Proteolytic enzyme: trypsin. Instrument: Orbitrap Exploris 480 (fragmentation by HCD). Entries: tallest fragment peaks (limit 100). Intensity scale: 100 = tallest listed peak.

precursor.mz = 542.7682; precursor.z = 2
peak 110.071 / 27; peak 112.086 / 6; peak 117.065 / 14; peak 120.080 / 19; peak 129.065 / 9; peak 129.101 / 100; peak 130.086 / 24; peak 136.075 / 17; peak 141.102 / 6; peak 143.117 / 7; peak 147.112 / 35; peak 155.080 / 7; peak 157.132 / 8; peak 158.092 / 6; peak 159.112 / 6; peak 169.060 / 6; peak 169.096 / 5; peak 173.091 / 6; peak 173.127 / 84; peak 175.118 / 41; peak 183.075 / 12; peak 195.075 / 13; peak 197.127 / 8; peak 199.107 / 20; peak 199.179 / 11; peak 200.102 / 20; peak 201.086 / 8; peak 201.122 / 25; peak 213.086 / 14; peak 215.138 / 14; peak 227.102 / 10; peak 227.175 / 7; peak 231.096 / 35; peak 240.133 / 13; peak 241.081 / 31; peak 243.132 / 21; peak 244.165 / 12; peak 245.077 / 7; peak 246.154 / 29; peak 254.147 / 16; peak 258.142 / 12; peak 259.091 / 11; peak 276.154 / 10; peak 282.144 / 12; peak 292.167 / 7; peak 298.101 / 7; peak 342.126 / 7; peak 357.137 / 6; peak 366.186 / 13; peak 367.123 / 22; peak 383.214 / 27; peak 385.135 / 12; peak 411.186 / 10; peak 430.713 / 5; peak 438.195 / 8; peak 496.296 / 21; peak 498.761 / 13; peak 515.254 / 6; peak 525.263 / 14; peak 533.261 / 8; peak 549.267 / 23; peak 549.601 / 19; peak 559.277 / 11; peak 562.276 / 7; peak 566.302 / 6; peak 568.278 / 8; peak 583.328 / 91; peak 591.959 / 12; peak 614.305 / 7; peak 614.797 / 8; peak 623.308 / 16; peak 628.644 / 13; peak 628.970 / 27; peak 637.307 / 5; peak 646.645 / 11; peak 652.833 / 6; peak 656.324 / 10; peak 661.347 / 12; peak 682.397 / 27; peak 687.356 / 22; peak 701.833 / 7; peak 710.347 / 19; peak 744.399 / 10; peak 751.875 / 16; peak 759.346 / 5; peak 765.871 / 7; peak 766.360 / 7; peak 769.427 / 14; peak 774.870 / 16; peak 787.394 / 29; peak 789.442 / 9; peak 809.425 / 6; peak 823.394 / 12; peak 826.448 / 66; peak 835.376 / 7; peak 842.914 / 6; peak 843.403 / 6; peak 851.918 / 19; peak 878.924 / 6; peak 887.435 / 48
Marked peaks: y1 = 175.118; y2 = 246.154; y3 = 383.214; y4 = 496.296; y5 = 583.328; y5^2+ = 292.167; y6 = 682.397; y7 = 769.427; y8 = 826.448; b2 = 259.091; y1-17 = 158.092; y3-17 = 366.186; y5-17 = 566.302; y8-17 = 809.425; b2-18 = 241.081; b3-18 = 298.101; b4-18 = 385.135; b8-18^2+ = 411.186; a2 = 231.096; H immonium = 110.071; R-17 immonium = 112.086
Call: EEGSVSLHAR - almost certain
Modifications: none
Calculated mass: 1083.5309 Da
Mass error: -8.3 ppm
Explained intensity: 30%
Bonds covered: 8 of 9
Observed mass: 1083.522 Da
Peptide ends: one end was not made by the enzyme
Stretches of unproven order: none